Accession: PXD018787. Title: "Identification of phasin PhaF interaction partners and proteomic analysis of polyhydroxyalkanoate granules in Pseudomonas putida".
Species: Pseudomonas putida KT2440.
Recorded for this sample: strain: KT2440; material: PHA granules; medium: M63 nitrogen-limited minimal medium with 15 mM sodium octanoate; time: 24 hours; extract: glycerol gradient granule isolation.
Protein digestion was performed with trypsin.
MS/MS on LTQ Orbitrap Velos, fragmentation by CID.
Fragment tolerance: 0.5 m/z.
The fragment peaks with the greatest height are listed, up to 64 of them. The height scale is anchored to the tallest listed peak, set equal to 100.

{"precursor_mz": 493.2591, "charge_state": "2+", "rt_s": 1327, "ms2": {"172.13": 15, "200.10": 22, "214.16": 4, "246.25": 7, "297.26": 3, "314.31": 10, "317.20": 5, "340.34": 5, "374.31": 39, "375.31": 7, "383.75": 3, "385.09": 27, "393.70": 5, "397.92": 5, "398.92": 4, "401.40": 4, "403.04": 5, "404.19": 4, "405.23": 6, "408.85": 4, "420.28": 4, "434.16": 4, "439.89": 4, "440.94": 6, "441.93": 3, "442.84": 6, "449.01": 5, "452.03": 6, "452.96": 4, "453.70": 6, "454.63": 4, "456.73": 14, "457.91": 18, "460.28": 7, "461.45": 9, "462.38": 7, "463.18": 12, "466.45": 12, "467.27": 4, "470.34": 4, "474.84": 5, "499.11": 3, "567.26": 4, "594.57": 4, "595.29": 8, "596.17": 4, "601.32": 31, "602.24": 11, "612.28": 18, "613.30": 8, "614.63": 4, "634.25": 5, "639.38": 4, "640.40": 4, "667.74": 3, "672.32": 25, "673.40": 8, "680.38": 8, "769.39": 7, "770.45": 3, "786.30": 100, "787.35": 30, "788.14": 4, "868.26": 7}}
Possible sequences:
#1 (cam)-AANANIGAAR (more likely than not)
Measured neutral mass: 984.504 Da
Annotation:
ion	m/z
a2+	172.13
b2+	200.10
y2+	246.25
b3+	314.31
y3+	317.20
y4+	374.31
y4+ M+1	375.31
b4+	385.09
y5-NH3+	470.34
b5+	499.11
b6-NH3+	595.29
b6-NH3+ M+1	596.17
y6+	601.32
y6+ M+1	602.24
b6+	612.28
b6+ M+1	613.30
y7+	672.32
y7+ M+1	673.40
y8-NH3+	769.39
y8-NH3+ M+1	770.45
y8+	786.30
y8+ M+1	787.35